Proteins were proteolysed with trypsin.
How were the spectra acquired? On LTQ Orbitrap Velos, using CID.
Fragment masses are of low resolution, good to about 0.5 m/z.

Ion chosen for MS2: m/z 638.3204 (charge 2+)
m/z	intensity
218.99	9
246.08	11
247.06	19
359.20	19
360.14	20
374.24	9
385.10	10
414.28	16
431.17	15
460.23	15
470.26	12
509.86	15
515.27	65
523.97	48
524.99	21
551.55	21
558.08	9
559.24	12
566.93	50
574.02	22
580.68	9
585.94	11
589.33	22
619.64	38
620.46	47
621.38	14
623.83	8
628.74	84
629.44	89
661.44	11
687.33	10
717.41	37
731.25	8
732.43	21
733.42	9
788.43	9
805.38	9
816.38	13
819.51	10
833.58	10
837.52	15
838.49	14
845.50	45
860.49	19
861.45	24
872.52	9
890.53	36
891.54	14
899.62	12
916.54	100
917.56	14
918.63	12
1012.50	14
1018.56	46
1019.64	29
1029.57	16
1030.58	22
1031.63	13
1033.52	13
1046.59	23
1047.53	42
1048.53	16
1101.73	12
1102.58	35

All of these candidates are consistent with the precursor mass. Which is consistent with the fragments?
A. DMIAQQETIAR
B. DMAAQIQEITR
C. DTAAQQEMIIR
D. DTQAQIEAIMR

The answer is A.

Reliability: secure, 99%
Fragment ions: 246.08 -> y2 | 247.06 -> b2 | 359.20 -> y3 or y6²⁺ | 360.14 -> b3 | 431.17 -> b4 | 460.23 -> y4 | 515.27 -> y9²⁺ | 559.24 -> b5 | 589.33 -> y5 | 629.44 -> parent-H2O²⁺ | 687.33 -> b6 | 717.41 -> y6 | 816.38 -> b7 | 845.50 -> y7 | 916.54 -> y8 | 917.56 -> y8 isotope | 1012.50 -> b9-H2O | 1029.57 -> y9 | 1030.58 -> b9 | 1031.63 -> b9 isotope